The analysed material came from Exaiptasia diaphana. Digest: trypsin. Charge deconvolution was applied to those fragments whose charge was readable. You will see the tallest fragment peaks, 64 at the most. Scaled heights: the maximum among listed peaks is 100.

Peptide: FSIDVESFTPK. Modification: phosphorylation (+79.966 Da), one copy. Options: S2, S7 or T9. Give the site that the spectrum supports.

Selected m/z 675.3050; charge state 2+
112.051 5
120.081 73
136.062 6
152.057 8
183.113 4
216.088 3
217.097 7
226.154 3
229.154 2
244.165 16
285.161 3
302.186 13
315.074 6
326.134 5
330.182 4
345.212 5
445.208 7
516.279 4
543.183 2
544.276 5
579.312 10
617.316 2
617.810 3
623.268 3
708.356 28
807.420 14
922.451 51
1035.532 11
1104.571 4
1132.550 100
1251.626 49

It is S2, and not S7, that fits y6+ at 708.356, y7+ at 807.420 and y8+ at 922.451. S2, not T9, is consistent with y6+ at 708.356, y7+ at 807.420 and y8+ at 922.451. The peptide is FS(ph)IDVESFTPK; the site is S2.

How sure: 99%
Annotation: [(244.165, "y2+"), (345.212, "y3+"), (579.312, "y5+"), (708.356, "y6+"), (807.420, "y7+"), (922.451, "y8+"), (1035.532, "y9+"), (315.074, "b2+"), (543.183, "b4+"), (226.154, "y2-H2O+"), (217.097, "b2-H3PO4+"), (330.182, "b3-H3PO4+"), (445.208, "b4-H3PO4+"), (544.276, "b5-H3PO4+"), (120.081, "F immonium")]